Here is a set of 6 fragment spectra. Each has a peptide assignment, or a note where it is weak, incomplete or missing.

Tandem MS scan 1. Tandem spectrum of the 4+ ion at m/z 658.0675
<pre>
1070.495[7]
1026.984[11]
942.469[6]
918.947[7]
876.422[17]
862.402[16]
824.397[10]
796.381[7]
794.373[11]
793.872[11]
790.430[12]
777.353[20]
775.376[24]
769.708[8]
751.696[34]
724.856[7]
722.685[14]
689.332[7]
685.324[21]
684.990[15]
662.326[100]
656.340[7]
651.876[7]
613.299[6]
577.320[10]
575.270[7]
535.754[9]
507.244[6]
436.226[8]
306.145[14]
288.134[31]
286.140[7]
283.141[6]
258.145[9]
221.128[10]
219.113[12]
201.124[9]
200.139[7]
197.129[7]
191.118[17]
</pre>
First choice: GTFASLSELHC(+57.02)DKLH(+57.02)VDPENFR
Reliability: probable, 85%
Other candidates: none
Molecular formula: C114H173N33O37S; Precursor mass error: +0.7 ppm; Residues whose order the peaks leave open: G1-T2, S7-E8, C11-D12, K13-L14, N20-R22
Labelled peaks:
191.118 internal FA-CO
201.124 internal SL
219.113 internal FA
283.141 y4++
288.134 b3-H2O
306.145 b3
436.226 y3
535.754 y8++
575.270 y13+++
656.340 y10++
662.326 y5
684.990 y16+++
685.324 y16+++ isotope
722.685 y17+++
751.696 y18+++
775.376 y19+++
777.353 y6
793.872 y12++
794.373 y12++ isotope
824.397 y20+++
862.402 y13++
876.422 y7
918.947 y14++
1026.984 y16++
1070.495 y8

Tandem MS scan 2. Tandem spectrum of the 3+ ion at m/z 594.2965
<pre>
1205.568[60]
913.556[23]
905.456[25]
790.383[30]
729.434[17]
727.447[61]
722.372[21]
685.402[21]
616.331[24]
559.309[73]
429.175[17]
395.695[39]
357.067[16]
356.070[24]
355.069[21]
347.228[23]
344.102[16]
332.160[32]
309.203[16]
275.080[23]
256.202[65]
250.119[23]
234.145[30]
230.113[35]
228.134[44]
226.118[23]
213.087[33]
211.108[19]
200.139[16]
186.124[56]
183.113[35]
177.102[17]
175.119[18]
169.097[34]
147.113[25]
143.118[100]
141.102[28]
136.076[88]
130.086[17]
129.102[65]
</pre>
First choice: LNYK(+57.02)PQEEYPDLSK
Reliability: possible, 45%
Other candidates: (+57.02)-LNYKPQEEYPDLSK (unlikely, 15%); LNYKPQEE(+57.02)YPDLSK (unlikely, 5%); LNYKPQE(+57.02)EYPDLSK (unlikely, 5%)
Same sequence; the site is what is uncertain.
Labelled peaks (first sequence):
129.102 y1-H2O
130.086 y1-NH3
136.076 imm(Y)
147.113 y1
200.139 a2
211.108 b2-NH3
228.134 b2
234.145 y2
347.228 y3
559.309 y5
722.372 y6
1205.568 y10

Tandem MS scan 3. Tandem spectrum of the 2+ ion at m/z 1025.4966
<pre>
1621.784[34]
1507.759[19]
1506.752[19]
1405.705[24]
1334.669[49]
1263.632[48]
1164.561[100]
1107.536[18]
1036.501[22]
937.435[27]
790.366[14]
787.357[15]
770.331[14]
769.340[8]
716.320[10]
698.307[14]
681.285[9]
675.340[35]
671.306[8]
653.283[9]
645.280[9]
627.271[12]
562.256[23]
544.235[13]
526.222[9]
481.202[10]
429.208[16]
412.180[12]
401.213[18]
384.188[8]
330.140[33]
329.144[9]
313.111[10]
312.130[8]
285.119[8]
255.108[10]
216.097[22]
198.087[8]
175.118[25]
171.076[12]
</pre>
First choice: (+57.02)-GTGGVDTAAVGAVFDISNADR
Reliability: unlikely, 35%
Other candidates: none
Labelled peaks:
175.118 y1
198.087 b2-H2O
216.097 b2
255.108 b3-H2O
312.130 b4-H2O
329.144 internal GGVD
330.140 b4
401.213 a5
429.208 b5
526.222 b6-H2O
544.235 b6
562.256 y5
627.271 b7-H2O
645.280 b7
675.340 y6
698.307 b8-H2O
716.320 b8
769.340 b9-H2O
787.357 b9
790.366 y7
937.435 y8
1036.501 y9
1107.536 y10
1164.561 y11
1263.632 y12
1334.669 y13
1405.705 y14
1506.752 y15
1507.759 y15 isotope
1621.784 y16

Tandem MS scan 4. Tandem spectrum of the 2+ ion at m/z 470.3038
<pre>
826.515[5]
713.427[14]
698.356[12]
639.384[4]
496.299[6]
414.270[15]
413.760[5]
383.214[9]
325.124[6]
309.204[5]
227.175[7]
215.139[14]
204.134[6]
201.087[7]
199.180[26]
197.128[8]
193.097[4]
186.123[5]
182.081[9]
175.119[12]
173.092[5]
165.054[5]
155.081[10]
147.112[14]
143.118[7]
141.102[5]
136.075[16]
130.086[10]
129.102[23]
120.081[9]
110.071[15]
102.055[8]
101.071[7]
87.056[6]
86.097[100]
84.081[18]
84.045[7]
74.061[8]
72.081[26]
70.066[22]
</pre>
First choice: LLNK(+57.02)PGLK
Reliability: unlikely, 35%
Other candidates: ILNK(+57.02)PGLK (unlikely, 35%)
The sequence fits with Ile and with Leu.
Labelled peaks (first sequence):
70.066 imm(P)
84.081 imm(K-NH3)
86.097 imm(L/I)
87.056 imm(N)
129.102 y1-H2O
130.086 y1-NH3
147.112 y1
155.081 internal PG
199.180 a2
227.175 b2
413.760 y7++
414.270 y4
713.427 y6
826.515 y7

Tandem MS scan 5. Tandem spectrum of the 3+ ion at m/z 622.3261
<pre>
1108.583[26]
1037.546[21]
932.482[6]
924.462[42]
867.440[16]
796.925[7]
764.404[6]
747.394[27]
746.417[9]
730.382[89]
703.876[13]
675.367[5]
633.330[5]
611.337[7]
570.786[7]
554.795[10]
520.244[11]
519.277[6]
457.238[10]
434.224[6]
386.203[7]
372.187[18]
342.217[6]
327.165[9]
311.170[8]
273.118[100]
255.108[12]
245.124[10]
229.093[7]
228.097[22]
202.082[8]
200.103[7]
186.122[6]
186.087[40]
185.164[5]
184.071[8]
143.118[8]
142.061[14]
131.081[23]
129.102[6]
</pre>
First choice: (+57.02)-TNVSGGAIALGHPLGGSGSR
Reliability: likely, 75%
Other candidates: none
Labelled peaks:
131.081 a1
184.071 internal SGG-H2O
186.087 internal GGA
202.082 internal SGG
245.124 a2
255.108 b2-H2O
273.118 b2
372.187 b3
434.224 y9++
519.277 y11++
520.244 y6
554.795 y12++
611.337 y13++
633.330 y7
675.367 y15++
703.876 y16++
730.382 y8
747.394 y17++
796.925 y18++
867.440 y9
924.462 y10
1037.546 y11
1108.583 y12

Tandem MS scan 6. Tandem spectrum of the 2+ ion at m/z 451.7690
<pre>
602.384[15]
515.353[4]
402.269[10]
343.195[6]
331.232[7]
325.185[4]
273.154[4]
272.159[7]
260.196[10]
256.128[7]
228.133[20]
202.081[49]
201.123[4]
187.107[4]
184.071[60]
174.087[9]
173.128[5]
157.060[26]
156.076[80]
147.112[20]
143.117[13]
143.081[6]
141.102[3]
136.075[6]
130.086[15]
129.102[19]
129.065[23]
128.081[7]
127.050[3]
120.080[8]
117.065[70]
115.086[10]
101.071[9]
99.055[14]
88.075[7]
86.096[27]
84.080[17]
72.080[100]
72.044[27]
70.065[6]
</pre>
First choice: (+57.02)-SGVSLAALK
Reliability: likely, 70%
Other candidates: none
Labelled peaks:
72.080 imm(V)
84.080 imm(K-NH3)
86.096 imm(L/I)
115.086 internal AA-CO
117.065 a1
129.102 y1-H2O
130.086 y1-NH3
143.081 internal AA
147.112 y1
173.128 internal SL-CO
174.087 a2
184.071 b2-H2O
187.107 internal VS
201.123 internal SL
202.081 b2
260.196 y2
272.159 internal SLA
273.154 a3
331.232 y3
343.195 internal SLAA
402.269 y4
515.353 y5
602.384 y6

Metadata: The proteins had been digested by trypsin. Fragmented using HCD.